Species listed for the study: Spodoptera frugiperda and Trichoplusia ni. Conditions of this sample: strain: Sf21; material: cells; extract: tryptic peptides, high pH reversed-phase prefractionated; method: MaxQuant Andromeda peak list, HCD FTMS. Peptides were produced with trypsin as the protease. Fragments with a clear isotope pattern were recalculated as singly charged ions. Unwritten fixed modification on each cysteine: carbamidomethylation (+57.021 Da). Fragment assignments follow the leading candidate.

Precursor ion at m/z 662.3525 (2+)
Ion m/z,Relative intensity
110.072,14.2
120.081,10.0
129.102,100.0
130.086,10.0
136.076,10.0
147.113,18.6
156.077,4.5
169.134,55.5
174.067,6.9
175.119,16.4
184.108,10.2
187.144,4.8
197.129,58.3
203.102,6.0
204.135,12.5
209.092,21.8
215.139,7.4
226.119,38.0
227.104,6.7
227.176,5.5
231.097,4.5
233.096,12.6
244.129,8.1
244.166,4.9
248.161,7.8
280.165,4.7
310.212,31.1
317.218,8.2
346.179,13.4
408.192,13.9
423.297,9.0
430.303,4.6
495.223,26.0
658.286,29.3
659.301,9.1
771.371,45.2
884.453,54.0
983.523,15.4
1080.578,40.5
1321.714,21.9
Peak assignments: 147.113 y1+, 248.161 y2+, 408.192 y3+, 495.223 y4+, 658.286 y5+, 771.371 y6+, 884.453 y7+, 983.523 y8+, 1080.578 y9+, 244.129 b2+, 129.102 y1-H2O+, 130.086 y1-NH3+, 226.119 b2-H2O+, 227.104 b2-NH3+, 169.134 int. PV-CO, 197.129 int. PV, 227.176 int. II, 310.212 int. PVI, 423.297 int. PVII, 136.076 imm(Y)
Call: DKPVIIYSCTK (prob. 99%)
Modified residues: only the fixed ones
Elemental formula: C59H98N14O18S
Theoretical neutral mass: 1322.6904 Da